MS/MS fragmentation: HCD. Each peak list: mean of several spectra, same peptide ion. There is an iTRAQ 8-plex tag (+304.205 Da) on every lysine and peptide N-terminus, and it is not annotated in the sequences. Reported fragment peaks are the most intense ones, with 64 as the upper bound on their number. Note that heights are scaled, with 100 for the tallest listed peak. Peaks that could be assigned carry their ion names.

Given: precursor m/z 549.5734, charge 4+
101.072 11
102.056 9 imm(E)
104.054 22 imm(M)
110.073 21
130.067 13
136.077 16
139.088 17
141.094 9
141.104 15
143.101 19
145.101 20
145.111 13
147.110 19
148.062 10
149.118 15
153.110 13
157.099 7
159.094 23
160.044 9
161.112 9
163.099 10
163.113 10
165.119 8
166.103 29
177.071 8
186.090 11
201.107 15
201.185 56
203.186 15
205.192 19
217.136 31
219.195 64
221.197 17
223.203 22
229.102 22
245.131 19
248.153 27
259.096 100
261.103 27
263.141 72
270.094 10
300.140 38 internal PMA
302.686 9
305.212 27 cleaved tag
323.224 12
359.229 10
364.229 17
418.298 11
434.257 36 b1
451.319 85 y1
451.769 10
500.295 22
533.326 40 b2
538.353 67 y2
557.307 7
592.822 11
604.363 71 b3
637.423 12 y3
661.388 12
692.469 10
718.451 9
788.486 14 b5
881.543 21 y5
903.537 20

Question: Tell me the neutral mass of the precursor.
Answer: The value is 2194.264 Da, the product of (m/z − 1.00728) and 4.

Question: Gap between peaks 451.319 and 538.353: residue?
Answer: The distance between the peaks is 87.034, which fits the residue mass of serine (S), 87.032.

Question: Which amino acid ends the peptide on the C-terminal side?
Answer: Lysine, symbol K.

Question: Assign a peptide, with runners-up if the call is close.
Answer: EVAIANPMALPFVSK
Chance of being right: 99%
Runners-up: n/a

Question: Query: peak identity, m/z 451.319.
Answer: The m/z 451.319 peak is y1, meaning the last residue (K), charge 1+.

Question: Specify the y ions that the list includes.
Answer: y1, y2, y3 and y5.

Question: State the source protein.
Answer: Quinoprotein glucose dehydrogenase (gcd, P15877), residues 602 to 616.